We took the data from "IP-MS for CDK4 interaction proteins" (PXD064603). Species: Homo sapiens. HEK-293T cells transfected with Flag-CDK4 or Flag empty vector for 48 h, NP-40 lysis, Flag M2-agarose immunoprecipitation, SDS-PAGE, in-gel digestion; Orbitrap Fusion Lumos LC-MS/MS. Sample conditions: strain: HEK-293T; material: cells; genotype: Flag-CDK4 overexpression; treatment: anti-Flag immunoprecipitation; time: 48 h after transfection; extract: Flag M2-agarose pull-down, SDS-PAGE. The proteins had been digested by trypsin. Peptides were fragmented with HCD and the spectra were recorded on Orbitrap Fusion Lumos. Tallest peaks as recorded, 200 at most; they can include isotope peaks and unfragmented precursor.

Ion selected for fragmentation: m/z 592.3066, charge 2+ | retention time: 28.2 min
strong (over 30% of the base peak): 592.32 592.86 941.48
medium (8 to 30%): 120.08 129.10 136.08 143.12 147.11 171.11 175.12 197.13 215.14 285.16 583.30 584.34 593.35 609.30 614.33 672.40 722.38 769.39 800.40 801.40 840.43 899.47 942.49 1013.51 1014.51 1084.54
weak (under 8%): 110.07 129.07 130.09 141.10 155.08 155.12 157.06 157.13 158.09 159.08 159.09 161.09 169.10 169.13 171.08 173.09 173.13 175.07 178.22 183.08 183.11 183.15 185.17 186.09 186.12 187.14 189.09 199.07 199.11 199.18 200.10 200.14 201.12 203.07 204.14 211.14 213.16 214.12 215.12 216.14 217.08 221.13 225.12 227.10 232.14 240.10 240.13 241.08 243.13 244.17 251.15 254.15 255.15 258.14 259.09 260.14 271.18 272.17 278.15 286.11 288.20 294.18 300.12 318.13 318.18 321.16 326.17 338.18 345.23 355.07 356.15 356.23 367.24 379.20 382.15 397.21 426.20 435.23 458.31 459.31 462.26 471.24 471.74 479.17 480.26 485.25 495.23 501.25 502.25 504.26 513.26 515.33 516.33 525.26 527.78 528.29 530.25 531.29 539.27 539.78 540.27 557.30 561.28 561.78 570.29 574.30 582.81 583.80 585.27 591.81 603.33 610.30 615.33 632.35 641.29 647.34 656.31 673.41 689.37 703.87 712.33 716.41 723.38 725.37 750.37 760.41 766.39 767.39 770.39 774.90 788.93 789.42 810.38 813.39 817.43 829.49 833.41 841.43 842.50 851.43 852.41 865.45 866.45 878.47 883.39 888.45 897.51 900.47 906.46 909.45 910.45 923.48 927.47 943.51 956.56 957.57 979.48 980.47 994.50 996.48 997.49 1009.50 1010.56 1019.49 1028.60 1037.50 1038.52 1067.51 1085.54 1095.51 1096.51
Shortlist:
1. VANVE[+57.0215]LYYR: 90%
Elemental formula: C54H82N14O16
Monoisotopic mass: 1182.6033 Da
Error: -3.9 ppm
Intensity explained: 22%
Bond coverage: 8 of 8
Taxon: Homo sapiens
Neutral mass: 1182.599 Da
Order taken from the database: none
Fragment annotation: 136.08 immonium Y, 143.12 a2, 158.09 y1-17, 171.11 b2, 175.12 y1, 285.16 b3, 321.16 y2-17, 338.18 y2, 501.25 y3, 570.29 b5, 583.30 precursor-18^2, 583.80 precursor-18^2 isotope, 614.33 y4, 615.33 y4 isotope, 800.40 y5, 801.40 y5 isotope, 899.47 y6, 900.47 y6 isotope, 996.48 y7-17, 997.49 y7-17 isotope, 1009.50 b8, 1013.51 y7, 1014.51 y7 isotope, 1067.51 y8-17, 1084.54 y8, 1085.54 y8 isotope